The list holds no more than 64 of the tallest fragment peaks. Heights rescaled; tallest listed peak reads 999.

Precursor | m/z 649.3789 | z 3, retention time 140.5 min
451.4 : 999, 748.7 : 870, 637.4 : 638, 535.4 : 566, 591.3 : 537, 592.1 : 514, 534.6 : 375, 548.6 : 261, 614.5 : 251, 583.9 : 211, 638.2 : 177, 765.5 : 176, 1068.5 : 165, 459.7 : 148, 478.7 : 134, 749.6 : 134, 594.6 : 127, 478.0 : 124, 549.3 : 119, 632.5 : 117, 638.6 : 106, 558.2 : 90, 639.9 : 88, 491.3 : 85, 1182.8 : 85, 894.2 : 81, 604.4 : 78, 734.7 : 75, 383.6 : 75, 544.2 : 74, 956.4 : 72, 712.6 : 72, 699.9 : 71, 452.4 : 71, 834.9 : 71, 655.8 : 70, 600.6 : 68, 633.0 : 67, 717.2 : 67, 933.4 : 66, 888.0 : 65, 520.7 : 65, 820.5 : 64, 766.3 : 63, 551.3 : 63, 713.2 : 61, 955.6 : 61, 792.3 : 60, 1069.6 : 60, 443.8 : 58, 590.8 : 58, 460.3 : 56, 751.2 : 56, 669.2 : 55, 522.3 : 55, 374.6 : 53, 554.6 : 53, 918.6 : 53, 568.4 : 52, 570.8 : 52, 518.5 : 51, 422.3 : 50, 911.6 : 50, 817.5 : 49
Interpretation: [TMTpro]-WPGFYILQWK[TMTpro]
Estimated confidence: very high
PTMs: a TMTpro tag on the N-terminus and a TMTpro tag on K10
Formula: C86[13C]14H142N16[15N]4O19
Calculated mass: 1945.1111 Da
Precursor mass error: +1.9 ppm
Bonds covered: 7 of 9
Source protein: SEC14-like protein 1 (Sec14l1, A8Y5H7)
Position in protein: 628-637
Species: Mus musculus
Order not fixed by the main ion series: P2-F4
Labelled peaks: {"451.4": "y1", "748.7": "b9²⁺", "637.4": "y2", "591.3": "b7²⁺", "534.6": "b6²⁺", "638.2": "y2 iso1", "765.5": "y3", "1068.5": "b6", "478.7": "b5²⁺", "491.3": "b1", "452.4": "y1 iso1", "766.3": "y3 iso1", "955.6": "b5", "792.3": "b4", "1069.6": "b6 iso1"}

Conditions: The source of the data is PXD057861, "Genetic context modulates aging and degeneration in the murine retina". Biological source: Mus musculus. Sample conditions: material: retina; mixed conditions: nine mouse strains at 4, 12 and 18 months, both sexes, plus pooled carrier channel. The peptides result from digestion with trypsin. The fragmentation method was CID, and the measurements were made on Orbitrap Eclipse. Low-resolution MS/MS; allow 0.5 m/z on fragment masses.